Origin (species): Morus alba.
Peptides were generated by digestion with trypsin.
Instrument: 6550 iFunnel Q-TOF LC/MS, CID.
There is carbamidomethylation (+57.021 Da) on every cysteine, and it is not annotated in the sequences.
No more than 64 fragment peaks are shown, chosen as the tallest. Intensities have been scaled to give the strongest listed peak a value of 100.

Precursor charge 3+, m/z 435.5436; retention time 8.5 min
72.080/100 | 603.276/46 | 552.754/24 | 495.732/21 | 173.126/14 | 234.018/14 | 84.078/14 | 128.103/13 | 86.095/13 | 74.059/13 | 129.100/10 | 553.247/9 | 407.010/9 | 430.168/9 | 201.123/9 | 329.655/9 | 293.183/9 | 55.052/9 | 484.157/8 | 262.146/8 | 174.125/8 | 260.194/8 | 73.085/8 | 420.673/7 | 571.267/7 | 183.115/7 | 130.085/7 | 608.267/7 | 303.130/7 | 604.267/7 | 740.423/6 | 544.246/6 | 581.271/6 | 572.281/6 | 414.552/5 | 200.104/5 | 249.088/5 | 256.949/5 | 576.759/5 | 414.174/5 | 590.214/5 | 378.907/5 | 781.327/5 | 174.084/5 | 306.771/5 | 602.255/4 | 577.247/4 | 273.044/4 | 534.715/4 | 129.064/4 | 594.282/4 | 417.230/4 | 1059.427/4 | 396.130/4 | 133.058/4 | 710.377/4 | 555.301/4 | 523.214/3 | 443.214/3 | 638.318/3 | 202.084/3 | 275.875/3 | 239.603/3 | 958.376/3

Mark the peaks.
74.059 is y1 2+, 260.194 is y2, 495.732 is y8 2+, 552.754 is y9 2+, 603.276 is y10 2+, 201.123 is b2, 523.214 is b9 2+, 130.085 is y1-NH3, 710.377 is y6-CH4SO, 443.214 is y7-H2O 2+, 544.246 is y9-NH3 2+, 594.282 is y10-H2O 2+, 183.115 is b2-H2O, 173.126 is a2, 202.084 is int(NS), 249.088 is int(M(ox)T), 303.130 is int(TNS), 72.080 is immonium V, 86.095 is immonium L/I

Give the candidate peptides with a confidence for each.
VTNSEHM(ox)TELK (98%)

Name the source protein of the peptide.
Chalcone synthase 3 (CHS3, A0A0M3STX2), residues 49 to 59 (not unique: other genes encoding it, 1).

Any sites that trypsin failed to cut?
None.